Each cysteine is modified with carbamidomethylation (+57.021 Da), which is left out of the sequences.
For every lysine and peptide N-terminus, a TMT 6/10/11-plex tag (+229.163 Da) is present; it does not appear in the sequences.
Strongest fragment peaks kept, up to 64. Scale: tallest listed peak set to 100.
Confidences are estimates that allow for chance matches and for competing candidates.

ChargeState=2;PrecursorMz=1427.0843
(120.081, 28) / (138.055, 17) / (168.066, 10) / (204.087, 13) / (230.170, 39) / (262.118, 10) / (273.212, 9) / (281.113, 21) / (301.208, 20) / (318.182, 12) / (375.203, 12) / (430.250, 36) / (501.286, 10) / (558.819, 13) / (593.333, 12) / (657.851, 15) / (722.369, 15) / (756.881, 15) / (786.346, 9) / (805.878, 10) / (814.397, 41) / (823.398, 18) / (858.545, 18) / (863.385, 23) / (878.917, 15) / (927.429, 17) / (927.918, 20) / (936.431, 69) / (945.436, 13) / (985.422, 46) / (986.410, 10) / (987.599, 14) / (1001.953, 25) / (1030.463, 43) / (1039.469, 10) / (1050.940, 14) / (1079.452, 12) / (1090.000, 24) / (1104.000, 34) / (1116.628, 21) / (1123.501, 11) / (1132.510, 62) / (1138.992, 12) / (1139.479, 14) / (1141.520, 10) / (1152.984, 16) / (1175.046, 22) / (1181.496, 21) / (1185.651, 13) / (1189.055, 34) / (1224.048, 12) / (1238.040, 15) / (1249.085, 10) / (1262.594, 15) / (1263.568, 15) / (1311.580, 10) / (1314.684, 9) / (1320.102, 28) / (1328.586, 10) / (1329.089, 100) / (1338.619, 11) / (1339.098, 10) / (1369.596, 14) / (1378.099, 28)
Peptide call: AEAKEES(ph)EES(ph)DEDMGFGLFD
Est. probability: 99%
Modifications: phosphorylation on S7 and phosphorylation on S10; Share of listed intensity explained: 35%; Backbone bonds with an ion: 7 of 19; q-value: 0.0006; Source protein: Large ribosomal subunit protein uL10 (Rplp0, P14869); Location: 298-317; Taxon: Mus musculus; Order taken from the database: S7-D13, M14-L18, F19-D20
Marked peaks: 281.113: y2, 786.346: y7, 301.208: b1, 430.250: b2, 501.286: b3, 858.545: b4, 1116.628: b6, 1185.651: b7-H3PO4, 1314.684: b8-H3PO4, 805.878: b10-H3PO4++, 863.385: b11-H3PO4++, 985.422: b13-H3PO4++, 1050.940: b14-H3PO4++, 1079.452: b15-H3PO4++, 1152.984: b16-H3PO4++, 1181.496: b17-H3PO4++, 1238.040: b18-H3PO4++, 1311.580: b19-H3PO4++, 273.212: a1, 1378.099: prec-H3PO4++, 262.118: internal-GFG, 318.182: internal-FGL, 375.203: internal-GFGL, 120.081: imm F, 230.170: cleaved tag

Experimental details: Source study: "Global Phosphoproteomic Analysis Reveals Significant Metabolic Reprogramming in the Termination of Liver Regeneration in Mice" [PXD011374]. The sample analysed here came from Mus musculus. Liver lysed in 8 M urea, reduced, alkylated and trypsin-digested. Peptides TMT-labelled and pooled, fractionated by high-pH reverse-phase HPLC into 12 fractions, IMAC phosphopeptide enrichment, then LC-MS/MS on a Q Exactive Plus. Conditions of this sample: material: liver; extract: phosphopeptides (IMAC enrichment). Enzyme used for proteolysis: trypsin. Note that the data were acquired on Q Exactive Plus with HCD fragmentation.